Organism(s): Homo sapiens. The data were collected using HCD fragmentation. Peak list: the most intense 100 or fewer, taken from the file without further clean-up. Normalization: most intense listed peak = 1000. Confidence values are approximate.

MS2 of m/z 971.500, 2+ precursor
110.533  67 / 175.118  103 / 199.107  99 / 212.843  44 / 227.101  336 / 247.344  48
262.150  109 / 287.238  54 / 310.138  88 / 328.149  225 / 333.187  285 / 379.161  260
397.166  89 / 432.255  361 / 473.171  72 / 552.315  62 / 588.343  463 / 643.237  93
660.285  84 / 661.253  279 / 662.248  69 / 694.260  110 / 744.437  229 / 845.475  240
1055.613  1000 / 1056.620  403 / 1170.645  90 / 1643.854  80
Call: [Acetyl]-ALPETSMDPITGVGVVASR
Confidence in the match: very strong
Mods: acetylation on the N-terminus | Elemental formula: C83H140N22O29S | Bond coverage: 9 of 18 | Source protein: Multivesicular body subunit 12B (MVB12B, Q9H7P6) | Residues: 41-59 | Measured neutral mass: 1940.985 Da | Order not shown by the fragments: A1-M7, P9-I10, G12-V13, G14-V15
Labelled peaks:
y1 175.12
int. PE-CO 199.11
int. PE 227.10
y2 262.15
int. PET-H2O 310.14
int. PET 328.15
y3 333.19
y4 432.26
y6 588.34
y8 744.44
y9 845.48
y11 1055.61
y11 13C 1056.62
y12 1170.65